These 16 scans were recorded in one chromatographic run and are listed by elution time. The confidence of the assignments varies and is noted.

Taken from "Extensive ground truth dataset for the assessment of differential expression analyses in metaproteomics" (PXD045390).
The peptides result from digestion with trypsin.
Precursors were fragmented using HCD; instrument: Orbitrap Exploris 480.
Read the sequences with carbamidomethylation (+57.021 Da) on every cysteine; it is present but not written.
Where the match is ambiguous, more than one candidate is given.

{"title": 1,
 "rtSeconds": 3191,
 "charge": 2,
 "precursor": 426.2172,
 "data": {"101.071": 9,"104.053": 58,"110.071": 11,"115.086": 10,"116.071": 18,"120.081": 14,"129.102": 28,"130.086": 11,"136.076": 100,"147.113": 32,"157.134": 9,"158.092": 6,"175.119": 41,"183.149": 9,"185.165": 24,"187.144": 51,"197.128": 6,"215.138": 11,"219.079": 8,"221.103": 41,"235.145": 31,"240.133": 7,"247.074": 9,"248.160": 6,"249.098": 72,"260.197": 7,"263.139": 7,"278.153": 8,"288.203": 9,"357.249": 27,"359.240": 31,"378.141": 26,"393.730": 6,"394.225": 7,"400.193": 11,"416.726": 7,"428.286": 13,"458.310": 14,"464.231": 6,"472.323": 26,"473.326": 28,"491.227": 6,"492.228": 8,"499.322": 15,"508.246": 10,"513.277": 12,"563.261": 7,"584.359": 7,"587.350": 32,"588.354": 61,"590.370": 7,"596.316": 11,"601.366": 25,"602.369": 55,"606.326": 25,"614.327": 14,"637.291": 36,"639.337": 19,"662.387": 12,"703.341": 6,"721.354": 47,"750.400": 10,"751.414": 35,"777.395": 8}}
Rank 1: TIEFGER
Confidence: possible
Observed mass: 850.420 Da
Identified fragments:
120.081,immonium F
158.092,y1-NH3
175.119,y1
187.144,a2
197.128,b2-H2O
215.138,b2
491.227,y4-NH3
508.246,y4
637.291,y5

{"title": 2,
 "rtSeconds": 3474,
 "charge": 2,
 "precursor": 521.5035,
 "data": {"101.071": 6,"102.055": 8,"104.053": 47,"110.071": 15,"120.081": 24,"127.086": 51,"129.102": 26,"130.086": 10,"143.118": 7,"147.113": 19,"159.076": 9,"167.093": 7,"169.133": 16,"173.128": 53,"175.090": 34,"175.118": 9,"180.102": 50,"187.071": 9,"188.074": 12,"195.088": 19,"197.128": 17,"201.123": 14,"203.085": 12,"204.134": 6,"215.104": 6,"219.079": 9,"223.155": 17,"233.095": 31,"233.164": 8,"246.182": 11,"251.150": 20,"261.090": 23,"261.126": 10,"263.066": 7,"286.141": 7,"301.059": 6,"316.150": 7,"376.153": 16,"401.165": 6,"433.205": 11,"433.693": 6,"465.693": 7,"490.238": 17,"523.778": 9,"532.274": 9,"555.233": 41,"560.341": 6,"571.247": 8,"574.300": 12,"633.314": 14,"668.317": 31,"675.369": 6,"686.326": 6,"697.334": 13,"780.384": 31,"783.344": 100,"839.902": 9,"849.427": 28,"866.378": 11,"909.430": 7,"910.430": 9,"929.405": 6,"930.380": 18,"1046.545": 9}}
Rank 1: not identified
Observed mass: 1040.992 Da
Seems to contain ions of: LM[Oxidation]DIGCYR (2+), giving y1 175.118, b2 261.126, b3 376.153, y4 555.233, y5 668.317, y6 783.344, y7 930.380

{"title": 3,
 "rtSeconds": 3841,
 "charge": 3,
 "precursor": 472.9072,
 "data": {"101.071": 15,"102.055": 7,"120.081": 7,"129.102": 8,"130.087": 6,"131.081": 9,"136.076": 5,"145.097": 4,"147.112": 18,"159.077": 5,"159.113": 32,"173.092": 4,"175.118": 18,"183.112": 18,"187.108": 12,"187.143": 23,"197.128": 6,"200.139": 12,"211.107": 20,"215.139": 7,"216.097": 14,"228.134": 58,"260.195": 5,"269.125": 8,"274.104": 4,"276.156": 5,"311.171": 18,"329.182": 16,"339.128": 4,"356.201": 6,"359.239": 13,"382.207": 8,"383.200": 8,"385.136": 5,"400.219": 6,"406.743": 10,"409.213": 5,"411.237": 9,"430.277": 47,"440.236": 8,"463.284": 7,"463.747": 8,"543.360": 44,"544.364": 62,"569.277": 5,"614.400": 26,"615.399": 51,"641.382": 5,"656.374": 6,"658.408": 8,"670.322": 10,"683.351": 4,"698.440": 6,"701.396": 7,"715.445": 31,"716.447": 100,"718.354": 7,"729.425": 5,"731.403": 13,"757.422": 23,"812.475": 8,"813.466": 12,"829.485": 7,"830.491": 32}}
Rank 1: no confident match
Observed mass: 1415.700 Da
Seems to contain ions of: LNTAIAAIR (2+), giving y1 175.118, b2 228.134, b3 329.182, y3 359.239, b4 400.219, y4 430.277, y5 543.360, y6 614.400, y7 715.445, y8 829.485

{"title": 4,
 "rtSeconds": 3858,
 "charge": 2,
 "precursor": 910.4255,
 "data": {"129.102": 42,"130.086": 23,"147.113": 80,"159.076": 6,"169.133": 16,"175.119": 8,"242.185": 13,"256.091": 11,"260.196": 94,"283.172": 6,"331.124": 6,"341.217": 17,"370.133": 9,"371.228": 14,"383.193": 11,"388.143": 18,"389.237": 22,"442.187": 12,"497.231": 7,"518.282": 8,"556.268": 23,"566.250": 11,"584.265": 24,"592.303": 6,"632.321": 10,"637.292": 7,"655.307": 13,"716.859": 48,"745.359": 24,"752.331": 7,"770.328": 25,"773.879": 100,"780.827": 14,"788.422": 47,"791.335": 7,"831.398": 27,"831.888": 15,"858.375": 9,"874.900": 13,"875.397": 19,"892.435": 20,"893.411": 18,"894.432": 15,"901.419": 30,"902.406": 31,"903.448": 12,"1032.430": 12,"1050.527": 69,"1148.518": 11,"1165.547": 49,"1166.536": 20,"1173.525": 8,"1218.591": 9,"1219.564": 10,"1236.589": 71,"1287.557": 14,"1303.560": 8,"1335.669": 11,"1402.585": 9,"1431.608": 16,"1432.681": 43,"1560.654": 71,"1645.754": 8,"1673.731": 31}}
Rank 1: ASNGGPVADFDRDEELK
Confidence: probable
Chemical formula: C76H118N22O30 | Calculated monoisotopic mass: 1818.8384 Da | Matched intensity: 42% | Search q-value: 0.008 | Taxon: Rhizobium leguminosarum | Observed mass: 1818.836 Da
Identified fragments:
129.102,y1-H2O
130.086,y1-NH3
147.113,y1
159.076,b2
242.185,y2-H2O
256.091,b3-NH3
260.196,y2
370.133,b5-NH3
371.228,y3-H2O
383.193,int(PVAD)
389.237,y3
518.282,y4
566.250,b7-NH3
637.292,b8-NH3
752.331,b9-NH3
780.827,b15^2+
831.398,y15^2+
874.900,y16^2+
875.397,y16^2+ isotope
901.419,p-H2O^2+
1148.518,y9-H2O
1166.536,y9
1219.564,y10-H2O
1431.608,b14
1560.654,b15
1673.731,b16

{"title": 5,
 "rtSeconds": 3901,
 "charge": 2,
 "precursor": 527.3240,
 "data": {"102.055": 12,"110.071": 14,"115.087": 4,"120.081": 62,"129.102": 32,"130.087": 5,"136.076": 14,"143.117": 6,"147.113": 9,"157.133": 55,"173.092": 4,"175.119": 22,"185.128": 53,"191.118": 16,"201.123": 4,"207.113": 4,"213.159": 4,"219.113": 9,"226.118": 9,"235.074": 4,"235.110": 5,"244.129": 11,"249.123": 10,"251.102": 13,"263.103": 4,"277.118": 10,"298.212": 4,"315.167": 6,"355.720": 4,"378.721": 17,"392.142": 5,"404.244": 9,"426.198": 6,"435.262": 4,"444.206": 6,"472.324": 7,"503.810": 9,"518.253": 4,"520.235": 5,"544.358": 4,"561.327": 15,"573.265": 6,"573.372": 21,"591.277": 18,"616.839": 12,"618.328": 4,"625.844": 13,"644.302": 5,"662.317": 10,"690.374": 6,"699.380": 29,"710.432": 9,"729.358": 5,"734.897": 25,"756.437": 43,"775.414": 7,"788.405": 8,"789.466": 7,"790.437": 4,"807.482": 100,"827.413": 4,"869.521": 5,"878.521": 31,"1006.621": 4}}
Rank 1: ALLPDLAGKR
Confidence: possible
Observed mass: 1052.633 Da
Identified fragments:
157.133,a2
175.119,y1
185.128,b2
298.212,b3
378.721,y7^2+
435.262,y8^2+
544.358,y5
756.437,y7
869.521,y8
Probably co-isolated: IAFEDKAPHTALLR (3+), giving y4 472.324, y5 573.372, y6 710.432, y7 807.482, y8 878.521, y9 1006.621

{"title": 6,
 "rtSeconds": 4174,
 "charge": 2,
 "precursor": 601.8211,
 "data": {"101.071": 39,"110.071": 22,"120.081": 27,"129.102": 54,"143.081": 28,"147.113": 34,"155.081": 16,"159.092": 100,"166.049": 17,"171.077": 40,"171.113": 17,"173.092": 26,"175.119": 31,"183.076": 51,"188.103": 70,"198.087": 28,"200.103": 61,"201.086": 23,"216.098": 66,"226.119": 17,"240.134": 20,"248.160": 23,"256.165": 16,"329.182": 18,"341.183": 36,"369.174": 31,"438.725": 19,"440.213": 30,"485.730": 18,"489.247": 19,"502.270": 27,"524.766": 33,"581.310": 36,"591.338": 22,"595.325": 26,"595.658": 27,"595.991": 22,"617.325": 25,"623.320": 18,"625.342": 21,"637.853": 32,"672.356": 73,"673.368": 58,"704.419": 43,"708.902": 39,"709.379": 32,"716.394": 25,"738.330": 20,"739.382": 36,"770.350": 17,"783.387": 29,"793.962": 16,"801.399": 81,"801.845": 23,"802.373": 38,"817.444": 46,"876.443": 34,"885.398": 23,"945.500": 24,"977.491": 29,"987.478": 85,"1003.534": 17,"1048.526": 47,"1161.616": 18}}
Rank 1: GTVQTVVDLDR
Confidence: probable
Chemical formula: C50H87N15O19 | Calculated monoisotopic mass: 1201.6303 Da | Matched intensity: 13% | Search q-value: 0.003 | Observed mass: 1201.628 Da
Identified fragments:
101.071,immonium Q
175.119,y1
240.134,b3-H2O
369.174,b4-NH3
617.325,y5
716.394,y6
783.387,b8-NH3
817.444,y7
945.500,y8

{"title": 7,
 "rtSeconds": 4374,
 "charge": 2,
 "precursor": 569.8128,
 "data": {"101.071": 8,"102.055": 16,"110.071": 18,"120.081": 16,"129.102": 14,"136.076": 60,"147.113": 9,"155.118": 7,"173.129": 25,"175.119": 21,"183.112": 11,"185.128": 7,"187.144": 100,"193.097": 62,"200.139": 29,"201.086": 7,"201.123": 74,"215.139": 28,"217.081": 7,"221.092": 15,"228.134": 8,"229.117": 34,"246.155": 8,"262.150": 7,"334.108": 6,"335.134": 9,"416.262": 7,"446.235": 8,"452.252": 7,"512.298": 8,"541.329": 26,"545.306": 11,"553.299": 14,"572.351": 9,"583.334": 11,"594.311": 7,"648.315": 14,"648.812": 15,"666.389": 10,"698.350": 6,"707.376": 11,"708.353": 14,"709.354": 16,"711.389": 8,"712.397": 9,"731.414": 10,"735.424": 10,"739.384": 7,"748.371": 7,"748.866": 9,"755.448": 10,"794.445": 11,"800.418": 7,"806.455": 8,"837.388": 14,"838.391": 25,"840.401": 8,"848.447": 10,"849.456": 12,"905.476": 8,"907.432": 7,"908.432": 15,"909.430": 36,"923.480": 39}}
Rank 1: no reliable match
Observed mass: 1137.611 Da

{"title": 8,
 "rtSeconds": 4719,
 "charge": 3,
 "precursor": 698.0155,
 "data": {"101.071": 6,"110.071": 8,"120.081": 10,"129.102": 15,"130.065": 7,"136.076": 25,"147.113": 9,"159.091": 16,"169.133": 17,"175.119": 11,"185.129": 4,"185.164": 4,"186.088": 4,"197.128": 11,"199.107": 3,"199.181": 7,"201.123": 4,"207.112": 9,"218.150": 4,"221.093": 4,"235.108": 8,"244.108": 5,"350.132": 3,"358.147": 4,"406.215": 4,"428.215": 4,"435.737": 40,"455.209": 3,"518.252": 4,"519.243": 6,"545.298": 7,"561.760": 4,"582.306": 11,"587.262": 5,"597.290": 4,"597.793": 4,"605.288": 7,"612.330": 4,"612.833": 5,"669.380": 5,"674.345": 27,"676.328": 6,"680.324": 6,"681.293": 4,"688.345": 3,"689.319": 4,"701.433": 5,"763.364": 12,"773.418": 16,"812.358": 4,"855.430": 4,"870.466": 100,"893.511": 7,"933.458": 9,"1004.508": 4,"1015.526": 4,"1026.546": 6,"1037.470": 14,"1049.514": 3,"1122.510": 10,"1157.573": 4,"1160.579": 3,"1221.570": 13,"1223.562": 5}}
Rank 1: YGGQM[Oxidation]KPTWGVPVEEIQR as its M+1 isotope
Confidence: probable
Chemical formula: C93H143N25O28S | Calculated monoisotopic mass: 2090.0255 Da | Matched intensity: 57% | Observed mass: 2091.025 Da (M+1 peak)
Identified fragments:
101.071,immonium Q
136.076,immonium Y
159.091,immonium W
169.133,int(VP-CO)
175.119,y1
186.088,int(GQ)
197.128,int(VP)
199.107,int(PT)
221.093,b2
244.108,int(WG)
435.737,y7^2+
545.298,y4
561.760,b10^2+
674.345,y5
681.293,b6
773.418,y6
870.466,y7
1026.546,y9
1122.510,b10
1157.573,b11-CH4SO
1221.570,b11

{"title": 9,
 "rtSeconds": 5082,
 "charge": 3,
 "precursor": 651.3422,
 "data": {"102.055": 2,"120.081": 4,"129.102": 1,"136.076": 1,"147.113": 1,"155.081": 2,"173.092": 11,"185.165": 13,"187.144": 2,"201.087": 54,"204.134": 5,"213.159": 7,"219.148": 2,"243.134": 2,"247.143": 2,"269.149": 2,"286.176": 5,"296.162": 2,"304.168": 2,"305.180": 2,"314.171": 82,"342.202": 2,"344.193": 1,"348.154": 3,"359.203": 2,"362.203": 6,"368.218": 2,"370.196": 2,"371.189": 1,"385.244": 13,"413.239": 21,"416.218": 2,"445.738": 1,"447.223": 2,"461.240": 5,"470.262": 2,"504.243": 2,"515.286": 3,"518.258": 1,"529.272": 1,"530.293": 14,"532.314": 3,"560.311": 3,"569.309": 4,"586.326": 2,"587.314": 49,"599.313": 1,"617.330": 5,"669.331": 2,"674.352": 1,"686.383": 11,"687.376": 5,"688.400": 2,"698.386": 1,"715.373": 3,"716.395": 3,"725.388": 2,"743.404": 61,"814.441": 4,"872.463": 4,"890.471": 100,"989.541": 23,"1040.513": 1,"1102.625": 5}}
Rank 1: unidentified
Observed mass: 1951.005 Da
Seems to contain ions of: AELVFGVGPAGTGK (2+), giving y1 147.113, b2 201.087, y2 204.134, y3 305.180, b3 314.171, y4 362.203, b4 413.239, y6 530.293, b5 560.311, y7 587.314, b6 617.330, y8 686.383, b7 716.395, y9 743.404, y10 890.471, y11 989.541, y12 1102.625

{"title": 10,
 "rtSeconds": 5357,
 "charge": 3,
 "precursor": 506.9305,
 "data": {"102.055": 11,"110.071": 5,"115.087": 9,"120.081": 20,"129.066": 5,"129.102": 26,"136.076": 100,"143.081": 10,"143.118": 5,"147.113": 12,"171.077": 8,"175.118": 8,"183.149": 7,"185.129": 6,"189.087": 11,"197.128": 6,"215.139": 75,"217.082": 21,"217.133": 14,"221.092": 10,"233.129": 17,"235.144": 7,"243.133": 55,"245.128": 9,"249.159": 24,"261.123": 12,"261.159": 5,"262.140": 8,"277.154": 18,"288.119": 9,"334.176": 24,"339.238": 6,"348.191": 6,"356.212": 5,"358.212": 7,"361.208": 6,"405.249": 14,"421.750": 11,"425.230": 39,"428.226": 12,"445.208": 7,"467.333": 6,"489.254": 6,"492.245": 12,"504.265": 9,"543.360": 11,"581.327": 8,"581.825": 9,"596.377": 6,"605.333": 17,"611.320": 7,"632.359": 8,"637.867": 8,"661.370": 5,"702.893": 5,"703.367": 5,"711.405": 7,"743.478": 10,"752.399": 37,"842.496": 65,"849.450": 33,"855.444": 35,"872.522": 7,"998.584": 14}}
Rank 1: not identified
Observed mass: 1517.770 Da
Seems to contain ions of: YPFLMVDK (2+), giving y1 147.113, b2 261.123, y2 262.140, y3 361.208, y4 492.245, y5 605.333, y6 752.399, y7 849.450

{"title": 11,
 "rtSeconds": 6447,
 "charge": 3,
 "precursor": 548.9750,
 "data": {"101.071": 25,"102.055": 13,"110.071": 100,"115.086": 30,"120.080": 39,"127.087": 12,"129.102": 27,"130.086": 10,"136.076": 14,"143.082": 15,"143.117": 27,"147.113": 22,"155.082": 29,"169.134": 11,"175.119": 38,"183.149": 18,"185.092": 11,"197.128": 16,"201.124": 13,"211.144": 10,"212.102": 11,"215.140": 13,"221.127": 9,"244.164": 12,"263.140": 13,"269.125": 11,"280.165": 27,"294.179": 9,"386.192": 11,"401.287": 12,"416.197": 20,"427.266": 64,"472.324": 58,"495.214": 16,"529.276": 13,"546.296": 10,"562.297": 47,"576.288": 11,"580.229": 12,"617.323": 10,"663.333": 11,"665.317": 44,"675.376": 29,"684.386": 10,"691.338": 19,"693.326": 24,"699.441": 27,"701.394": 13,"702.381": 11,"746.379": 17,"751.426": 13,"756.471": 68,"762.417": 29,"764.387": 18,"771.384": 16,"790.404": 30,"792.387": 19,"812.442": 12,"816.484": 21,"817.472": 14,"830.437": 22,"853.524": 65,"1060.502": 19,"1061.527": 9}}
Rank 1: unknown
Observed mass: 1643.903 Da

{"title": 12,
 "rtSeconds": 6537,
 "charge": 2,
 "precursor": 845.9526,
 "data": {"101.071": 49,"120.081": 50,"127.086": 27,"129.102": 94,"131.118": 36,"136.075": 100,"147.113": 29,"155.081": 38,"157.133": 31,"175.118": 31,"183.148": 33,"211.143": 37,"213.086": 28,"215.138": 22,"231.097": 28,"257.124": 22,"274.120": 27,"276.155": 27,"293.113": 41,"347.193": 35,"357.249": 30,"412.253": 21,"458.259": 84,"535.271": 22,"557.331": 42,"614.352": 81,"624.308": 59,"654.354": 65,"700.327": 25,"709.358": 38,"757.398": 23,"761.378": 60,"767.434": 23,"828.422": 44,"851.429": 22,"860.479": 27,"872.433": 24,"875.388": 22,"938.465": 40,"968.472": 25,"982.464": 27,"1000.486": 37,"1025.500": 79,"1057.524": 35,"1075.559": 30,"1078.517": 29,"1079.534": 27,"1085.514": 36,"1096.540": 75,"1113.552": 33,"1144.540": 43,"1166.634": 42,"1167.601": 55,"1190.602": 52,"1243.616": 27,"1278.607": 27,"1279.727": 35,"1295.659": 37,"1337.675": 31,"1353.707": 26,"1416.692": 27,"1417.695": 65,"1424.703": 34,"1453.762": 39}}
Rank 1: no reliable match
Observed mass: 1689.891 Da
Seems to contain ions of: LGPSFDTNFVGPIAKE (2+), giving y2 276.155, y3 347.193, y5 557.331, y6 614.352, b10 1078.517, y11 1190.602, y12 1337.675, y13 1424.703

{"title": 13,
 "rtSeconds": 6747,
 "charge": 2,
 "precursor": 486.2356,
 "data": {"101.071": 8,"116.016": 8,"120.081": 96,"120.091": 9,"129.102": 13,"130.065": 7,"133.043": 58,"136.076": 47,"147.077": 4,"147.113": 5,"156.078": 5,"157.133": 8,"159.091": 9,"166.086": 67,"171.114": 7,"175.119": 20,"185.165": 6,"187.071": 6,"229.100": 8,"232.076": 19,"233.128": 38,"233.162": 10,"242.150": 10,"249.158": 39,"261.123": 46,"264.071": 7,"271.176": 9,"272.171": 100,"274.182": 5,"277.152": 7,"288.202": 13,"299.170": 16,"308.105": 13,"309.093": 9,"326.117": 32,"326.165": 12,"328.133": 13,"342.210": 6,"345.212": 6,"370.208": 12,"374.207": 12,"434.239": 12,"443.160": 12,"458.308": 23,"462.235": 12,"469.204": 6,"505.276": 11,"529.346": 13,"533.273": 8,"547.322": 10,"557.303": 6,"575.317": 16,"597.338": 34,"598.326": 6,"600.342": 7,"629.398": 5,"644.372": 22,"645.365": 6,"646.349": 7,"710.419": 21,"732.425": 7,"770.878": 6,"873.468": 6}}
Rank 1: no peptide assigned
Observed mass: 970.457 Da

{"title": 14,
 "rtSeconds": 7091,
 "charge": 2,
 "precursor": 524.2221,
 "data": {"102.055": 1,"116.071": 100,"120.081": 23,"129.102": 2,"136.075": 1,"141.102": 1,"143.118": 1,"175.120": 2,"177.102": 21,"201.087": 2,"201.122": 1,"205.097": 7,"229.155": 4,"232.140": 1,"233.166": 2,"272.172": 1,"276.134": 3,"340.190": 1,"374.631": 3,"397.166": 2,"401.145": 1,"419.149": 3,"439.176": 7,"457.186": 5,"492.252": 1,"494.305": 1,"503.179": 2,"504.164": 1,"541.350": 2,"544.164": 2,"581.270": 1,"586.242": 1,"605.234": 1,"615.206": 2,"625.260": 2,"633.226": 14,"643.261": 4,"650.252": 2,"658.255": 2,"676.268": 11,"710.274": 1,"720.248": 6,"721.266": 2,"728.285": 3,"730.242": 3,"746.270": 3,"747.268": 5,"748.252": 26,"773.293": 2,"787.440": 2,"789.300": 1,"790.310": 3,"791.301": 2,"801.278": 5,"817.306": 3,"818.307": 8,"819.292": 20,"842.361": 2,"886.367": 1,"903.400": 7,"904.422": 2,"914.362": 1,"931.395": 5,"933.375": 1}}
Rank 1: not identified
Observed mass: 1046.430 Da

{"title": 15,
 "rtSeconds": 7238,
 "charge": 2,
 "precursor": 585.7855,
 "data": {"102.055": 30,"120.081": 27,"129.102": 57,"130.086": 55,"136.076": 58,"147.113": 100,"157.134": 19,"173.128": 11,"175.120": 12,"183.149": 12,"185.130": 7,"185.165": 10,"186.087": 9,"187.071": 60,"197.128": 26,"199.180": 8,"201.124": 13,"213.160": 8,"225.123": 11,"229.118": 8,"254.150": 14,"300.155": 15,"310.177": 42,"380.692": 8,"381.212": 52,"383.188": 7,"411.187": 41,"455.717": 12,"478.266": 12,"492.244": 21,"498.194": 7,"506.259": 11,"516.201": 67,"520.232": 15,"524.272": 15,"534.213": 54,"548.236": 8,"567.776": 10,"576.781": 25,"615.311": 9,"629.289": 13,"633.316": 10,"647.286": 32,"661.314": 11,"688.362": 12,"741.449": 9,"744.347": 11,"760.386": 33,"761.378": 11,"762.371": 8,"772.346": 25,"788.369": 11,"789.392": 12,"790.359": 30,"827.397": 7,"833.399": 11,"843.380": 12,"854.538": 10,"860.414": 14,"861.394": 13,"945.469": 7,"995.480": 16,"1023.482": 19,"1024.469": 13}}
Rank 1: [Acetyl]-DNLYIEAYK
Confidence: possible
Observed mass: 1169.556 Da
Identified fragments:
102.055,immonium E
129.102,y1-H2O
130.086,y1-NH3
136.076,immonium Y
147.113,y1
310.177,y2
381.212,y3
492.244,y4-H2O
548.236,b4
576.781,p-H2O^2+
661.314,b5
772.346,b6-H2O
790.359,b6
833.399,a7
843.380,b7-H2O
861.394,b7
1024.469,b8

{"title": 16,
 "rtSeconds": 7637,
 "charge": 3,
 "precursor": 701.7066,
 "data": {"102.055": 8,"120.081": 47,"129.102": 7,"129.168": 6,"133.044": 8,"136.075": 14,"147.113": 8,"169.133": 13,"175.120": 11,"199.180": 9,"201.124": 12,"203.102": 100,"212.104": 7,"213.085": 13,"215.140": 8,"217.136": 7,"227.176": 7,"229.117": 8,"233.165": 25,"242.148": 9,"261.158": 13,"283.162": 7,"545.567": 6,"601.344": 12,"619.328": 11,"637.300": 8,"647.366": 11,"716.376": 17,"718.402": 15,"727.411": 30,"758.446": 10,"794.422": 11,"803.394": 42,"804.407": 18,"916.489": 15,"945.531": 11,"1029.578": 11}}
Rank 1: unknown
Observed mass: 2102.098 Da